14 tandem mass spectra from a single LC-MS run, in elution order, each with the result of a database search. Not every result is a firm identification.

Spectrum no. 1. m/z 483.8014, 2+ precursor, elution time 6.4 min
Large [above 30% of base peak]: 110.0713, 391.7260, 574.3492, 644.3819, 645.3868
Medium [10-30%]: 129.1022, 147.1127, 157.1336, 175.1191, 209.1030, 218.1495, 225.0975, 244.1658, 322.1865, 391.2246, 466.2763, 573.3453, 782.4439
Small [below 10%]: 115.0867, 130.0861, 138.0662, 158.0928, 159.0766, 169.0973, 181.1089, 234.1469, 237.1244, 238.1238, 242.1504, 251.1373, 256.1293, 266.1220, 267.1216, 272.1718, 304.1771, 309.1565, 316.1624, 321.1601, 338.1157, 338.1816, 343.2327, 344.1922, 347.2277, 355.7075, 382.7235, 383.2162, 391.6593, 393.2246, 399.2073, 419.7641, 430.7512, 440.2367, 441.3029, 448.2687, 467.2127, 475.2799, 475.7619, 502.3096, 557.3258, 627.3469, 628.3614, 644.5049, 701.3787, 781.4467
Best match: no peptide assigned

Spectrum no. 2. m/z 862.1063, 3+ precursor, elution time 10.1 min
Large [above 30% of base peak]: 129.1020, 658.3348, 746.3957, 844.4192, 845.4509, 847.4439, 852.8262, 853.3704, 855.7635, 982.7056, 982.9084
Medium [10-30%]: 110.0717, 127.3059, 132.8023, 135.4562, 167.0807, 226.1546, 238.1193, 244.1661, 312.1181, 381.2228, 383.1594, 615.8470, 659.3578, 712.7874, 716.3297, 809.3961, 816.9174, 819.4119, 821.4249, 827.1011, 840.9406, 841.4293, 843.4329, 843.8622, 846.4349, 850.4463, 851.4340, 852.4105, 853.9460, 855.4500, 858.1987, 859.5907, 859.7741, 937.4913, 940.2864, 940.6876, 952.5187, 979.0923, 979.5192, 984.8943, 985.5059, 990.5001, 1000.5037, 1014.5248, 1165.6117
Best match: unknown

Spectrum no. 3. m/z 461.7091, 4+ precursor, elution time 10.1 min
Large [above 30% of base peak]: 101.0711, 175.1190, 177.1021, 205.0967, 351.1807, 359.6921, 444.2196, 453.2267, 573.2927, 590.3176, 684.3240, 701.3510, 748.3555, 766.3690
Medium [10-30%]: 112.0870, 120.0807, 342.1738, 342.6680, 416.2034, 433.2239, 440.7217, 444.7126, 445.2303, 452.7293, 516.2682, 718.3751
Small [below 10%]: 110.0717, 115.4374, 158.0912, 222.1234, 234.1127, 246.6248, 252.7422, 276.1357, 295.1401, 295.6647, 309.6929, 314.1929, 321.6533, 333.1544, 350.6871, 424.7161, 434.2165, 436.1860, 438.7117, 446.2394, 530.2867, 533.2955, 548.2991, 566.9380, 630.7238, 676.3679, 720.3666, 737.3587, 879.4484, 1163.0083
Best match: none found
A peptide near this m/z would explain some peaks: GFQGAMRR, 2+, precursor 461.74. Ions: y1 175.12, b2 205.10, b3 333.15, y4 533.30, y5 590.32, y6 718.38, b7 748.36

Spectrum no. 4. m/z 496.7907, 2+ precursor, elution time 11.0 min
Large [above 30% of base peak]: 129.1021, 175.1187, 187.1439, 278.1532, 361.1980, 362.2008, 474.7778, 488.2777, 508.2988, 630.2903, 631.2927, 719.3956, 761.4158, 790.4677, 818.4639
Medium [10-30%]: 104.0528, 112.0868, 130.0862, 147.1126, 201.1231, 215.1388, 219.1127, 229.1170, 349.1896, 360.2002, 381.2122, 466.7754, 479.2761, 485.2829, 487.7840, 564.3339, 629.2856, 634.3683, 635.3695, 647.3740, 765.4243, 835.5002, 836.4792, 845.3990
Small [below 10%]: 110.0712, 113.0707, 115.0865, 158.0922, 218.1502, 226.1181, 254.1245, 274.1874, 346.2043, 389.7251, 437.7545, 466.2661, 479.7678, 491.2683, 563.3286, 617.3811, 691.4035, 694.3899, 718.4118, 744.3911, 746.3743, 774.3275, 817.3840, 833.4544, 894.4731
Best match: TTRGFRVR - 35% / anything else - 65%
Peak annotations:
112.09: R-17 immonium
158.09: y1-17
175.12: y1
274.19: y2
360.20: b6^2
361.20: int. RGF
437.75: y7-17^2
487.78: precursor-18^2
488.28: precursor-17^2
634.37: y5
691.40: a6
719.40: b6
790.47: y6
818.46: b7

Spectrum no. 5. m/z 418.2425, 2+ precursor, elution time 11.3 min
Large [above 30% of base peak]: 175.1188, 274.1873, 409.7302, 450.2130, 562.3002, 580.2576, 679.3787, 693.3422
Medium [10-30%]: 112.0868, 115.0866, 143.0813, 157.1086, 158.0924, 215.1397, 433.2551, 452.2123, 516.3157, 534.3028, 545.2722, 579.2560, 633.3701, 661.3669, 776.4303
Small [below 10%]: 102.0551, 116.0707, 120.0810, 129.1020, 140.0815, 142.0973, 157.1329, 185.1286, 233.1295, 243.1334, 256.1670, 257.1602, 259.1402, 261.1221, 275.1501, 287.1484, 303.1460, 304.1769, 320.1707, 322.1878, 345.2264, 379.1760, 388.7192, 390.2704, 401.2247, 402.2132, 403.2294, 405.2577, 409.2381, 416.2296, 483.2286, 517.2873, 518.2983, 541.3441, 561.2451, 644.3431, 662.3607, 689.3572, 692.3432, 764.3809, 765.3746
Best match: unidentified
A peptide near this m/z would explain some peaks: AALEACTR, 2+, precursor 417.71. Ions: b2 143.08, y1 175.12, b3 256.17, y3 379.18, y4 450.21, y5 579.26, y6 692.34

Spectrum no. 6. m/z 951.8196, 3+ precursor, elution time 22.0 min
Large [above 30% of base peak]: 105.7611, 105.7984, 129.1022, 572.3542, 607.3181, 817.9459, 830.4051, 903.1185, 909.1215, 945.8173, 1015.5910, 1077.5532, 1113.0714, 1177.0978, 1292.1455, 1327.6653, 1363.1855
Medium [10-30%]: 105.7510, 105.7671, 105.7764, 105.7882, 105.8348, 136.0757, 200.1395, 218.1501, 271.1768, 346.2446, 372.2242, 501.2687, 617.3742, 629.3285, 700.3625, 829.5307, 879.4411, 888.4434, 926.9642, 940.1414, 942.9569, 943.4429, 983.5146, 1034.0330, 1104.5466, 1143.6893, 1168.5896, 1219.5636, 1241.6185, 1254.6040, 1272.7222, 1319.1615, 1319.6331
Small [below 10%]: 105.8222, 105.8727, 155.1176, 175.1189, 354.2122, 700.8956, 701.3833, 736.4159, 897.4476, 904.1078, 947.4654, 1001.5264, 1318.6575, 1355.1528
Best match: unknown

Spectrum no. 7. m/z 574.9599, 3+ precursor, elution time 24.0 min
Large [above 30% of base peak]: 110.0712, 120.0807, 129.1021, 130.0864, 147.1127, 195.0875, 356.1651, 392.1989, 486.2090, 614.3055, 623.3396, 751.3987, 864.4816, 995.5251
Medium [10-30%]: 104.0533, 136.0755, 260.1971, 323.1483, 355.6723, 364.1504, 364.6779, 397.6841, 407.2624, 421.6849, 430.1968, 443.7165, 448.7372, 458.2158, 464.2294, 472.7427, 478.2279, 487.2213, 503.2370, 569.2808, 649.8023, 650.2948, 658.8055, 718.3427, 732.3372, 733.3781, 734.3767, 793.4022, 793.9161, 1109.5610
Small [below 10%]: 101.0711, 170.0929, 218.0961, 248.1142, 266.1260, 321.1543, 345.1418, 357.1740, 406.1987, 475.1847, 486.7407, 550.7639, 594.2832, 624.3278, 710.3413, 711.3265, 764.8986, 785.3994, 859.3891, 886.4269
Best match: HGAGYKNMLQSEFIK - 99%
Monoisotopic mass: 1721.8559 Da
Precursor mass error: +1.1 ppm
Bonds covered: 14 of 14
Peak annotations:
101.07: Q immonium
104.05: M immonium
110.07: H immonium
120.08: F immonium
129.10: y1-18
130.09: y1-17
136.08: Y immonium
147.11: y1
195.09: b2
248.11: b3-18
260.20: y2
266.13: b3
323.15: b4
345.14: int. QSE
355.67: b7-18^2
356.17: b7-17^2
364.15: int. SEF
364.68: b7^2
407.26: y3
421.68: b8-17^2
430.20: b8^2
458.22: a5
478.23: b9-17^2
486.21: b5
486.74: b9^2
550.76: b10^2
569.28: precursor-17^3
594.28: b11^2
614.31: b6
623.34: y5
649.80: b12-18^2
650.29: b12-17^2
658.81: b12^2
710.34: b7-18
711.33: b7-17
732.34: b13^2
733.38: y6-18
734.38: y6-17
751.40: y6
764.90: y13^2
793.40: y14^2
859.39: b8
864.48: y7
995.53: y8
1109.56: y9

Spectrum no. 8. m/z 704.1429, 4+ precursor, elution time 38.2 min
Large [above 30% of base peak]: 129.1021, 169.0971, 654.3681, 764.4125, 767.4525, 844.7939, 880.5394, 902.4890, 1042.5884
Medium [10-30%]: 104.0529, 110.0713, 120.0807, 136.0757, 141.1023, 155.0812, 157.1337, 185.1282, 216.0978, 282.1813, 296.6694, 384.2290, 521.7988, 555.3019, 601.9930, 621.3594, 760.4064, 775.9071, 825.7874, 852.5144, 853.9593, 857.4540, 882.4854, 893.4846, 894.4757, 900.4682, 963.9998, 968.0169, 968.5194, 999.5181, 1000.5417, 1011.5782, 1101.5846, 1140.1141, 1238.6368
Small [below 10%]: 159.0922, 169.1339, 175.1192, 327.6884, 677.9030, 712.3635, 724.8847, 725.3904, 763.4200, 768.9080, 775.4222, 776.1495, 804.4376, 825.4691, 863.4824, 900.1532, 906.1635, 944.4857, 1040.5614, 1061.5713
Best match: none found

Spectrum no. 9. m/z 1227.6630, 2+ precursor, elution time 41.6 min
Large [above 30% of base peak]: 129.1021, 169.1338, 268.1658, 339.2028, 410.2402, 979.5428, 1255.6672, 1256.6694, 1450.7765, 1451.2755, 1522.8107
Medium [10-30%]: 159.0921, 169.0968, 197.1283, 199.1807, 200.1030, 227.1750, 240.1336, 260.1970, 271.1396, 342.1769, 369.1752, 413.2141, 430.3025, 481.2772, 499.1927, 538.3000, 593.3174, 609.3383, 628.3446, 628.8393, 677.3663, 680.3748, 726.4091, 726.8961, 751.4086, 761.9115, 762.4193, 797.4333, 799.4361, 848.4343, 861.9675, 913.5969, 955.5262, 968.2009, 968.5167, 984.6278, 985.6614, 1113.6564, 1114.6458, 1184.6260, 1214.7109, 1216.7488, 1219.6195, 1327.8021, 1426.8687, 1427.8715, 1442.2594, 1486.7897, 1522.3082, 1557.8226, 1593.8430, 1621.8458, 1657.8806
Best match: none found

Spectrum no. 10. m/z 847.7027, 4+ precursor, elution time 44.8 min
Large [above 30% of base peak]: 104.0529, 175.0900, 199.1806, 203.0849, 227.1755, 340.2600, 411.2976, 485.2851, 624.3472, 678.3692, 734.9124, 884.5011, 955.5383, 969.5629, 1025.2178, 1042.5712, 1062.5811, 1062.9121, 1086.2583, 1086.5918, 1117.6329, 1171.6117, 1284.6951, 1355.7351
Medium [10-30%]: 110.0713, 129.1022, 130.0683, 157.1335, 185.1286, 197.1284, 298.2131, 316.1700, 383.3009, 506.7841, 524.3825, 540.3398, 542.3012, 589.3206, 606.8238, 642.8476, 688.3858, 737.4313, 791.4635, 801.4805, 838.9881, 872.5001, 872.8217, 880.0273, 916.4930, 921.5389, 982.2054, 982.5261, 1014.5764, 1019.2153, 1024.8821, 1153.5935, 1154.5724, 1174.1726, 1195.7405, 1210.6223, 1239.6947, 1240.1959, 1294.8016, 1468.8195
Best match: MAIENDVHMIGMSSLAAGHKVLLPALVEELAK - 90%
Monoisotopic mass: 3386.7764 Da
Precursor mass error: +1.6 ppm
Bonds covered: 15 of 31
Peak annotations:
104.05: M immonium
110.07: H immonium
129.10: y1-18
175.09: a2
203.08: b2
316.17: b3
485.29: y9^2
589.32: y5
688.39: y6
801.48: y7
872.50: y8
880.03: y17^2
969.56: y9
1024.88: y29^3
1025.22: y29^3 isotope
1062.58: y30^3
1062.91: y30^3 isotope
1086.26: y31^3
1086.59: y31^3 isotope
1117.63: y22^2
1153.59: b22^2
1174.17: y23^2
1195.74: y11
1239.69: y24^2
1240.20: y24^2 isotope
1294.80: y12
Further peaks fit a co-eluting peptide: ILLALESAFLSAYRK, 2+, precursor 848.00. Ions: b2 227.18, b3 340.26, b4 411.30, b5 524.38, y5 624.35, y6 737.43, y7 884.50, y8 955.54, y9 1042.57, y10 1171.61, y11 1284.70, y12 1355.74, y13 1468.82

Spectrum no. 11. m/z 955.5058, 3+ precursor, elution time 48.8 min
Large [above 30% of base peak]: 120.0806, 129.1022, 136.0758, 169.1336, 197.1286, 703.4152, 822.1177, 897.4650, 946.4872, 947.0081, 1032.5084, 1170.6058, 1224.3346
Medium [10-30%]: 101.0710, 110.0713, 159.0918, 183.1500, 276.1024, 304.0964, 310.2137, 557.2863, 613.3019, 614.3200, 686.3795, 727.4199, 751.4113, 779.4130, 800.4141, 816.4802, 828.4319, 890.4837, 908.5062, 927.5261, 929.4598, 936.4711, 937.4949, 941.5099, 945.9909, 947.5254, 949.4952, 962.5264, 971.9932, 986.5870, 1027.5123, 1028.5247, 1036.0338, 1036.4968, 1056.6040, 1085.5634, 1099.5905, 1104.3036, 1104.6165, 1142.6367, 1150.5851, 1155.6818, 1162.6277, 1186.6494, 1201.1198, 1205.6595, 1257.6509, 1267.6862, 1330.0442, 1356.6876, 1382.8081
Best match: no peptide assigned

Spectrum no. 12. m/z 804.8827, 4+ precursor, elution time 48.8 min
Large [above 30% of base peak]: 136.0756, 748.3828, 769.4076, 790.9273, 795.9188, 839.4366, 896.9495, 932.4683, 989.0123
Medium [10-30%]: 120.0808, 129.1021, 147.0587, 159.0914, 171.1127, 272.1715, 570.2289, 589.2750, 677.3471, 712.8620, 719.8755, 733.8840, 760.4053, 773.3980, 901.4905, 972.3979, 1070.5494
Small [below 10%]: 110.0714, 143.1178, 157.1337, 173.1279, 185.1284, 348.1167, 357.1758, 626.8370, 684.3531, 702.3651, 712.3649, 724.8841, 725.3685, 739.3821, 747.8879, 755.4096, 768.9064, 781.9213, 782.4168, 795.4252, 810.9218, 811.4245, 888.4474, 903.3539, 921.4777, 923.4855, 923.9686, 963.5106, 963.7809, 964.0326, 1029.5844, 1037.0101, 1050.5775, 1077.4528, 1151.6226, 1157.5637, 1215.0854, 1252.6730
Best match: no peptide assigned

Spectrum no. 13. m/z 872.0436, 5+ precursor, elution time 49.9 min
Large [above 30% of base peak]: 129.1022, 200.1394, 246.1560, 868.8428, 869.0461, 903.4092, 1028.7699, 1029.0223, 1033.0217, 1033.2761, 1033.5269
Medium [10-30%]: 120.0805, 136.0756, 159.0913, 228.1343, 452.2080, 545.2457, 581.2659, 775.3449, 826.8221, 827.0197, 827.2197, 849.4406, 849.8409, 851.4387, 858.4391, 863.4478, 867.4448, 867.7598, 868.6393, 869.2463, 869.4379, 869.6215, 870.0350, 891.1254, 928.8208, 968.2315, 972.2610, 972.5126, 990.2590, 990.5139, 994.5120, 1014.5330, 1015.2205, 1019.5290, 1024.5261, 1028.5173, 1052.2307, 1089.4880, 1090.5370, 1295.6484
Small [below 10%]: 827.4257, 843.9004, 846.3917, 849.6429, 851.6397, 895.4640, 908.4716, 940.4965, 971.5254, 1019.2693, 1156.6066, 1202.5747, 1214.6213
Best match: no confident match

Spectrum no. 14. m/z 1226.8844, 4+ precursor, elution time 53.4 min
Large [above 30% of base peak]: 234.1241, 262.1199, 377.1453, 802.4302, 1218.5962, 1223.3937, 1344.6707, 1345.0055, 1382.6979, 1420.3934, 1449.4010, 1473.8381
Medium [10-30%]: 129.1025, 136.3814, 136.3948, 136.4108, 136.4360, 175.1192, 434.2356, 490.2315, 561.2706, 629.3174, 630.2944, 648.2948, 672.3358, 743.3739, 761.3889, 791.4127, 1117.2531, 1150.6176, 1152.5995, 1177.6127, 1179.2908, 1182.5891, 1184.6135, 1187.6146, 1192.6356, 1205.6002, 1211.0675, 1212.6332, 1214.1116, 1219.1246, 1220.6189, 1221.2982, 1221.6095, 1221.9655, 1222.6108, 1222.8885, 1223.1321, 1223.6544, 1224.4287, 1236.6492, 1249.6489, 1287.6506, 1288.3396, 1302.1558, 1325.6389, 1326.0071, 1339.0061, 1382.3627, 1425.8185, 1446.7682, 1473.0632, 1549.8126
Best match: unidentified

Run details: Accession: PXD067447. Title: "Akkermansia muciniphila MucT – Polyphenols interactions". Source organism: Akkermansia muciniphila ATCC BAA-835. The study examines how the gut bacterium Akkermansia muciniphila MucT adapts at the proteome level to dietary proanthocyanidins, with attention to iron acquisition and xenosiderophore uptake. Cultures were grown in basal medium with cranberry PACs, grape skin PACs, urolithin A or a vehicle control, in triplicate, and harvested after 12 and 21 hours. Experimental condition: strain: MucT (ATCC BAA-835); material: cells; medium: basal medium; treatment: vehicle control; time: 21 h. Protein digestion was performed with trypsin. MS instrument: Orbitrap Exploris 480 | fragmentation: HCD.